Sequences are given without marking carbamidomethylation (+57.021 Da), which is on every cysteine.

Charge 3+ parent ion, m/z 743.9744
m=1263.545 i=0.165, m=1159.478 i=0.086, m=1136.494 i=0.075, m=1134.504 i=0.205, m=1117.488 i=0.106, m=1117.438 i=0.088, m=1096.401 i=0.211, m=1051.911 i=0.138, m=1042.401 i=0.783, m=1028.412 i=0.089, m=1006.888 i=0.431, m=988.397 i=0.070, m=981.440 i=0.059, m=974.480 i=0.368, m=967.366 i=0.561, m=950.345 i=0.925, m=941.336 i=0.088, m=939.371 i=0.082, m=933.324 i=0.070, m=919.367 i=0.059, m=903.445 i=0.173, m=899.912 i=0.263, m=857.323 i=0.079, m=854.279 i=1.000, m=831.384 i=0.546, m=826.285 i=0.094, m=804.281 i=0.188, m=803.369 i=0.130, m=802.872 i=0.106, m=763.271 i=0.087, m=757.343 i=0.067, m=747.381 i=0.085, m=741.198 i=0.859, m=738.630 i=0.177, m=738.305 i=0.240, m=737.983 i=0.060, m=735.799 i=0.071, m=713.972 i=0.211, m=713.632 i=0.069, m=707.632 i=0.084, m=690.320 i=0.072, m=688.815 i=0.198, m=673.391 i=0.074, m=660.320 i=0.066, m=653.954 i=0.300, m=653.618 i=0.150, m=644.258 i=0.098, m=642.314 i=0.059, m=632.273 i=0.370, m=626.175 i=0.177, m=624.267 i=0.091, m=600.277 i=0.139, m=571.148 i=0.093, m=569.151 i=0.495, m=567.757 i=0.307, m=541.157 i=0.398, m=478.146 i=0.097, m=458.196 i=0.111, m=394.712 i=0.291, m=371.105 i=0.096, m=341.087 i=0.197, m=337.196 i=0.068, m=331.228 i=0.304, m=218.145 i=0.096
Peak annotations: y2 +AK (218.145), y3 +L (331.228), y6 +RAD (673.391), y6++ (337.196), y7++ +D (394.712), y8 +D (903.445), y9 +A (974.480), y10 +C (1134.504), y10++ (567.757), y11 +E (1263.545), y11++ (632.273), y12++ +L (688.815), y14++ +DL (802.872), y15++ +G (831.384), y16++ +H (899.912), y16+++ (600.277), y17+++ +C (653.618), b4 (569.151), b5 +G (626.175), b6 +D (741.198), b6++ (371.105), b7 +L (854.279), b8 +L (967.366), b9 +E (1096.401), b14++ (857.323), b16++ +AD (950.345), b17++ +L (1006.888), b18++ +A (1042.401), y10-NH3 (1117.488), b16-H2O++ (941.336), a4 (541.157), a7 (826.285), a8 (939.371), precursor-NH3+++ (738.305), internal ADDR (458.196), y17+++ isotope (653.954), y14++ isotope (803.369)
Match: [Glu->pyro-Glu]-ECCHGDLLECADDRADLAK (fairly high, 90%)
Modified residues: cyclisation to pyroglutamate on the N-terminus | Molecular formula: C88H140N28O34S3 | Calculated monoisotopic mass: 2228.9249 Da | Precursor mass error: -10.5 ppm | Share of listed intensity explained: 81% | Backbone bonds with an ion: 16 of 18 | Neutral mass: 2228.901 Da | Stretches of unproven order: E1-C2, A15-D16

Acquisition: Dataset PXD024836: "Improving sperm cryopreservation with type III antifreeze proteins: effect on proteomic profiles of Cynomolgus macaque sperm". The sample: organism: Macaca fascicularis; material: sperm. For digestion, trypsin was used. Run on timsTOF Pro.